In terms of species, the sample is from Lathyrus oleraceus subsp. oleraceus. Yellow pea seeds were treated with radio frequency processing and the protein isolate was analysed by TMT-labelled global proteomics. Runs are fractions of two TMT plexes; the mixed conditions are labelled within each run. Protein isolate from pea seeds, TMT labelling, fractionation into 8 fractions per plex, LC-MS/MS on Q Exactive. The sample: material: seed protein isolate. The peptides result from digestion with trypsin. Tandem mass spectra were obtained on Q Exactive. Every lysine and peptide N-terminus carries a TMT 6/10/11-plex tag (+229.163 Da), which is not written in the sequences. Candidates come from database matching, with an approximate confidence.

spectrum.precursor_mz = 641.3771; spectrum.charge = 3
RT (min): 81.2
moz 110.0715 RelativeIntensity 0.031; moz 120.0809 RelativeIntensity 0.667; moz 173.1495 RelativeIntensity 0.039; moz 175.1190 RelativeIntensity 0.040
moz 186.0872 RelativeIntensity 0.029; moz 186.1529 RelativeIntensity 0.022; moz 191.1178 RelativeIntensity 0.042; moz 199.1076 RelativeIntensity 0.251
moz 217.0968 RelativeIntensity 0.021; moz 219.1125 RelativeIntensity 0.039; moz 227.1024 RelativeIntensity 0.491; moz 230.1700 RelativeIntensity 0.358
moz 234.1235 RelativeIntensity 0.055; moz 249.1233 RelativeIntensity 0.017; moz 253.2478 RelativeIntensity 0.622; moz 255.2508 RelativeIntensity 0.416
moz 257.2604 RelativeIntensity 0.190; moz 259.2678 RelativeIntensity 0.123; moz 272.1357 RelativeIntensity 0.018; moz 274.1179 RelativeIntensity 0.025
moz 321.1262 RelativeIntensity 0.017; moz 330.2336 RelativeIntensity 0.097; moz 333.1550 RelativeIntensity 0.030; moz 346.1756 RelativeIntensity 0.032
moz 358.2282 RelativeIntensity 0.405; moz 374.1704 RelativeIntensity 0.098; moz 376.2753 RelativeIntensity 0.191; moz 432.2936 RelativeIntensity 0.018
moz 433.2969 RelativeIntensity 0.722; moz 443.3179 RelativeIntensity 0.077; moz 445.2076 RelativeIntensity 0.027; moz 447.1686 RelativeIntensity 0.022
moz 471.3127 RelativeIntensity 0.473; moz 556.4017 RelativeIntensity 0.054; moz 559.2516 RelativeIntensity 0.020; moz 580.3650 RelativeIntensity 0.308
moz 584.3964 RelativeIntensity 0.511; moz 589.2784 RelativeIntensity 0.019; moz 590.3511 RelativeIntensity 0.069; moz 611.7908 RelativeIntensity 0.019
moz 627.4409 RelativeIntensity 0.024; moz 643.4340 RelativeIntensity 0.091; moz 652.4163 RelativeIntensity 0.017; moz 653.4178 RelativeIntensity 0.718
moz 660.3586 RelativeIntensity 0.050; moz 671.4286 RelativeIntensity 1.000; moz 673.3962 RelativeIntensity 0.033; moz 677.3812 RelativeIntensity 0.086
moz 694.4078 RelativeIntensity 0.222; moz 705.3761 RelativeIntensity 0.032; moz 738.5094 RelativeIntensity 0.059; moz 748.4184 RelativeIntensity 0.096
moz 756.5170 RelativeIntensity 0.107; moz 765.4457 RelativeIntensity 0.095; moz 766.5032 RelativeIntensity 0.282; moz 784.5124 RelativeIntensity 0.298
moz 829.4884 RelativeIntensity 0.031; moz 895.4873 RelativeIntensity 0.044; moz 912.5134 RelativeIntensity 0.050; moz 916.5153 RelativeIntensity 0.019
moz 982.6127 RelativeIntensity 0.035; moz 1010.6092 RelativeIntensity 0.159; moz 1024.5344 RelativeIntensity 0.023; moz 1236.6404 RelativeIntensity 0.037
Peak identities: [(376.2753, "y1"), (433.2969, "y2"), (580.3650, "y3"), (694.4078, "y4"), (765.4457, "y5"), (912.5134, "y6"), (358.2282, "b1"), (471.3127, "b2"), (584.3964, "b3"), (671.4286, "b4"), (784.5124, "b5"), (1010.6092, "b7"), (677.3812, "y4-NH3"), (748.4184, "y5-NH3"), (895.4873, "y6-NH3"), (1024.5344, "y7-NH3"), (653.4178, "b4-H2O"), (766.5032, "b5-H2O"), (330.2336, "a1"), (443.3179, "a2"), (556.4017, "a3"), (643.4340, "a4"), (756.5170, "a5"), (982.6127, "a7"), (186.0872, "AN internal"), (191.1178, "FA-CO internal"), (199.1076, "PE-CO internal"), (219.1125, "FA internal"), (227.1024, "PE internal"), (333.1550, "FAN internal"), (374.1704, "PEF internal"), (445.2076, "PEFA internal"), (559.2516, "PEFAN internal"), (120.0809, "immonium F"), (230.1700, "intact tag")]
Possible identities:
* QLLSIPEFANFGK (99%)
Theoretical neutral mass: 1921.1079 Da | Share of listed intensity explained: 79% | Cleavages seen: 11 of 12 | Protein: Coatomer subunit gamma (KIW84_074296, A0A9D4ZWN5) | Residues: 623-635 | Protein's organism: Pisum sativum | Observed mass: 1921.109 Da | Order not fixed by the main ion series: P6-E7